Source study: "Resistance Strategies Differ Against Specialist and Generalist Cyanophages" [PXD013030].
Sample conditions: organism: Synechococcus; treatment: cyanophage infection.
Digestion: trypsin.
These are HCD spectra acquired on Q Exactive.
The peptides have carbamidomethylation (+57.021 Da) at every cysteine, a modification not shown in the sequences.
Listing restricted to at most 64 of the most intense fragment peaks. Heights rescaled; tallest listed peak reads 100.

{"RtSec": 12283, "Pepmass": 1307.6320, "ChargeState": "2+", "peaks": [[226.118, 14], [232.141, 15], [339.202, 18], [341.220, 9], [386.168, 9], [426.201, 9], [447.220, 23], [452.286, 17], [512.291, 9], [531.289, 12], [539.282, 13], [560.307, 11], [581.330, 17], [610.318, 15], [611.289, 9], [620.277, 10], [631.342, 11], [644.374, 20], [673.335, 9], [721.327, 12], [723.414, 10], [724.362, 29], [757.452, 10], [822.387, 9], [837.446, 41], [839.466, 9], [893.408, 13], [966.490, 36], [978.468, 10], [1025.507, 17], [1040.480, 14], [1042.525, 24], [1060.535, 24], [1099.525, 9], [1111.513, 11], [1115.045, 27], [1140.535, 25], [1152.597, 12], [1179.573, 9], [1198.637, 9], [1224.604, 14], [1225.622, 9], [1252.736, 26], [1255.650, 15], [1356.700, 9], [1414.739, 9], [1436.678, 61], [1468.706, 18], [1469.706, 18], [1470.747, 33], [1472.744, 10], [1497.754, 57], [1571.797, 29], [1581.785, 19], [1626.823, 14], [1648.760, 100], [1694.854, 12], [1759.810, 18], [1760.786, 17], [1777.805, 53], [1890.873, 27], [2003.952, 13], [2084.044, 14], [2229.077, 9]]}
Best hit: AGEQPQLIEPDPDLAFATTWSDGR
Probability correct: 90%
Theoretical neutral mass: 2613.2347 Da
Bond coverage: 13 of 23
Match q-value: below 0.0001
Precursor neutral mass: 2613.249 Da
Residues whose order the peaks leave open: A1-Q4, P5-Q6, P10-D11, P12-D13, A17-T18, W20-D22, G23-R24
Labelled peaks:
1648.760 y15
1436.678 y13
1777.805 y16
837.446 b8
966.490 b9
724.362 b7
1115.045 y20++
1890.873 y17
339.202 int. PQL
1759.810 y16-H2O
581.330 int. PQLIE
452.286 int. PQLI
1760.786 y16-NH3
232.141 y2
1224.604 y11
1040.480 y9
226.118 int. QP
2003.952 y18
893.408 y8
721.327 y6
1111.513 y10
620.277 y5
2229.077 y20
386.168 b4